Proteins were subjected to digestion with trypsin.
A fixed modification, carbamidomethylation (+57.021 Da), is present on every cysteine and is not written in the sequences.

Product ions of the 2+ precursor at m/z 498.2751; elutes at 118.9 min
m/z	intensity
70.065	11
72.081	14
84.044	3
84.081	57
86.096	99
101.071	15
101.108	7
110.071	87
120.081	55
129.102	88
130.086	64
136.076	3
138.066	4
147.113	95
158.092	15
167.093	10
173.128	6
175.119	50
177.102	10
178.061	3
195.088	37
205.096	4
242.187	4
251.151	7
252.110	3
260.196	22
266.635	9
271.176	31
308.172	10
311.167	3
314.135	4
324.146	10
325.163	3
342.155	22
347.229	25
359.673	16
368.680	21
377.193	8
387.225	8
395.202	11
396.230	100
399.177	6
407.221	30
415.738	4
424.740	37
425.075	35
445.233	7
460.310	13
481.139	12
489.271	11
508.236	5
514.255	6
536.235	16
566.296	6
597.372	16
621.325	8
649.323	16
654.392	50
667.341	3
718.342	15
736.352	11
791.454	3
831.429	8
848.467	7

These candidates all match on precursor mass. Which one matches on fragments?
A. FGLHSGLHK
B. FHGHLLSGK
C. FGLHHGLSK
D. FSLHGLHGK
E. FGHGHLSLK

Answer E: FGHGHLSLK.

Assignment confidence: very strong
Assignments: 396.230: y7++; 86.096: immonium L/I; 147.113: y1+; 129.102: y1-H2O+; 110.071: immonium H; 130.086: y1-NH3+; 84.081: immonium K-NH3; 120.081: immonium F; 654.392: y6+; 424.740: y8++; 195.088: internal GH; 347.229: y3+; 260.196: y2+; 342.155: b3+; 368.680: b7++; 536.235: b5+; 359.673: b7-H2O++; 597.372: y5+; 649.323: b6+; 718.342: b7-H2O+; 460.310: y4+; 736.352: b7+; 395.202: internal GHLS; 489.271: p-H2O++; 167.093: internal GH-CO; 324.146: b3-H2O+; 308.172: internal GHL; 177.102: a2+; 387.225: y7-H2O++; 621.325: a6+; 831.429: b8-H2O+; 445.233: internal HGHL; 848.467: y8+; 101.108: immonium K; 251.151: internal HL; 399.177: b4+; 205.096: b2+; 242.187: y2-H2O+; 415.738: y8-H2O++; 252.110: internal GHG; 791.454: y7+; 325.163: b6++